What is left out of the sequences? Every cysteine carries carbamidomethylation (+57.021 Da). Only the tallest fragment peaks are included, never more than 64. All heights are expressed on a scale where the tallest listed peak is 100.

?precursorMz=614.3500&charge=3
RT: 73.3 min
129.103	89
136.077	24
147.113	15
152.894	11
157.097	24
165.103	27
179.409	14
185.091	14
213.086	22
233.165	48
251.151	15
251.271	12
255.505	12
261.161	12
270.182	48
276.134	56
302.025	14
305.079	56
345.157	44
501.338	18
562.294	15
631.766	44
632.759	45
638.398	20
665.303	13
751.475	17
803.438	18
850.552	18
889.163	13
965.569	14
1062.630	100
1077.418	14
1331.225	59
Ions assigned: a2 (129.103); y1 (147.113); b2 (157.097); b3 (270.182); y4 (501.338); int(PDVLH) (562.294); y5 (638.398); y6 (751.475); y7 (850.552); y8 (965.569); y9 (1062.630)
Putative peptide: GVIFQSFPDVLHLQLK (very strong)
Modified residues: none
Chemical formula: C88H137N21O22
Mass error: +1.9 ppm
Intensity explained: 39%
Cleavages seen: 9 of 15
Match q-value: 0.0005
Source protein: ubiquitinyl hydrolase 1 (SMACR_02643, A0A8S9A397)
Organism: Sordaria macrospora
Neutral mass: 1840.028 Da

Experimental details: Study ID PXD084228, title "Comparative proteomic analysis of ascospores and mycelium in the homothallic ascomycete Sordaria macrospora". Sample origin: Sordaria macrospora. Experimental condition: genotype: wild type; medium: SWG medium. Protease: trypsin. Spectra from Q Exactive HF, fragmentation method HCD.